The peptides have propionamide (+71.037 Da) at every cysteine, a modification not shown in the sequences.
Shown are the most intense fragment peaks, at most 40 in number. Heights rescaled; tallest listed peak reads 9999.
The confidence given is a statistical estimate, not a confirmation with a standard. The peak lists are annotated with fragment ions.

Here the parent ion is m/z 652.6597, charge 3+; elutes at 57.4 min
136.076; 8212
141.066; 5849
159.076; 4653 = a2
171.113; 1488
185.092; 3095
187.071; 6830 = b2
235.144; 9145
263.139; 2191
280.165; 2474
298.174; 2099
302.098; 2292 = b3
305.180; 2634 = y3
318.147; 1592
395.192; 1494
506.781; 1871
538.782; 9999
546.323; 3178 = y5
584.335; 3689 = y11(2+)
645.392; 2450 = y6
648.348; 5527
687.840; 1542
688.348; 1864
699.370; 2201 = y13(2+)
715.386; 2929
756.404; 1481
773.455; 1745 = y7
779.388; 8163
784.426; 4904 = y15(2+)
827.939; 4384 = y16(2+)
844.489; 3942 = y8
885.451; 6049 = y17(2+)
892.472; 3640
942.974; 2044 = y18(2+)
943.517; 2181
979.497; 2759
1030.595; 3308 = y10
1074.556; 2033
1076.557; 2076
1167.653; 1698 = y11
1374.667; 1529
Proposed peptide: ADDSGLTEHSVAQVLQSAK
Chance of being right: 99%
Modifications: none | Formula: C81H134N24O32 | Precursor error: -1.2 ppm | Cleavages seen: 12 of 18 | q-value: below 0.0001 | From protein: Coatomer subunit zeta (COPZ2, A0A3Q1LYE2) | Residues: 181-199 | Organism: Bos taurus
Another precursor seems to contribute: IDPSIMGGM(ox)IVR, charge 2, m/z 652.84; its peaks: 648.348 y6 | 779.388 y7 | 892.472 y8 | 1076.557 y10

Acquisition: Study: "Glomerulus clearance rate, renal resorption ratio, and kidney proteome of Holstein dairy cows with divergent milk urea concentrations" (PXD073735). The biological source of the sample is Bos taurus. Sample conditions: strain: German Holstein; material: kidney cortex and medulla; medium: total mixed ration, 15% crude protein. Enzyme: trypsin. Instrument = Q Exactive HF.